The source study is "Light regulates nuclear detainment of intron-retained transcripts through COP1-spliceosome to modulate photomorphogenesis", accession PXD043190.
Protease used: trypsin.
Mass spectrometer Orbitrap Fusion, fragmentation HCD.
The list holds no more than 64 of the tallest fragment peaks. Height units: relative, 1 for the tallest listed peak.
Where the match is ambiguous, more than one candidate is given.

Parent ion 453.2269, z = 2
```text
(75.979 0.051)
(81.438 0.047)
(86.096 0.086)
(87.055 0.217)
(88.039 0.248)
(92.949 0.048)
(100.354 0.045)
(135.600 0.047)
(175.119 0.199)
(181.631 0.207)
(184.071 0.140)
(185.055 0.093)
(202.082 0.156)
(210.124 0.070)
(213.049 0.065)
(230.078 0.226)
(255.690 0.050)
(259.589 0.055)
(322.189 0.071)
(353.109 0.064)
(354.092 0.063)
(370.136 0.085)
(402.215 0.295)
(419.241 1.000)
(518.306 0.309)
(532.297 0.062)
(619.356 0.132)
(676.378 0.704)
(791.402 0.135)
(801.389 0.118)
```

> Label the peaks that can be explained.
a1 87.06, immonium D 88.04, y1 175.12, a2 202.08, b2-NH3 213.05, b2 230.08, y2 322.19, b4-H2O 370.14, y3-NH3 402.22, y3 419.24, y4 518.31, y5 619.36, y6 676.38, y7 791.40

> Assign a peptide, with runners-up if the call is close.
NDGTVPFR, firm

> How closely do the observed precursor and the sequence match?
By calculation the m/z is 453.2274, which means an error of -1.1 ppm.

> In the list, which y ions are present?
y1, y2, y3, y4, y5, y6 and y7.